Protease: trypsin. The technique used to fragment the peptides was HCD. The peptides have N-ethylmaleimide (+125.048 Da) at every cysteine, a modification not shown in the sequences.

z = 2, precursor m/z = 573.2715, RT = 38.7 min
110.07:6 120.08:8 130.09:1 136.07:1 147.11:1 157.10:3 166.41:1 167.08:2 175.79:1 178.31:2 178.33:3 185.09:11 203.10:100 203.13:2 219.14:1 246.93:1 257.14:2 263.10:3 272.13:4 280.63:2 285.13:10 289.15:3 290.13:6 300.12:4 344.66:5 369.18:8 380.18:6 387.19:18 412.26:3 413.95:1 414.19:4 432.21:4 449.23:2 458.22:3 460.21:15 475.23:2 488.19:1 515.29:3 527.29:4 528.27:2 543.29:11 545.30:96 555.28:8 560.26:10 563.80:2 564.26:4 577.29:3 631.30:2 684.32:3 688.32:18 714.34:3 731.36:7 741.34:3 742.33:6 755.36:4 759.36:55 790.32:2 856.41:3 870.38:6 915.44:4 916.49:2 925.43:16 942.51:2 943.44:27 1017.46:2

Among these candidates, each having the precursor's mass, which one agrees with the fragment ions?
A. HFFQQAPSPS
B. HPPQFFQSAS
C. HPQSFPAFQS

Option A, HFFQQAPSPS. Matched b and y ions by option: 14 for A, 0 for B and 0 for C.

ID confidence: 0.99
Matched peaks:
203.10 y2
759.36 b6
943.44 b8
387.19 y4
688.32 b5
925.43 b8-H2O
185.09 y2-H2O
285.13 b2
560.26 b4
369.18 y4-H2O
120.08 imm. F
731.36 a6
110.07 imm. H
380.18 b6(2+)
290.13 y3
742.33 b6-NH3
344.66 b5(2+)
564.26 prec-H2O(2+)
414.19 b3-H2O
915.44 a8
272.13 y3-H2O
432.21 b3
741.34 b6-H2O
458.22 y5
714.34 y7
856.41 b7
257.14 a2
475.23 internal FQQA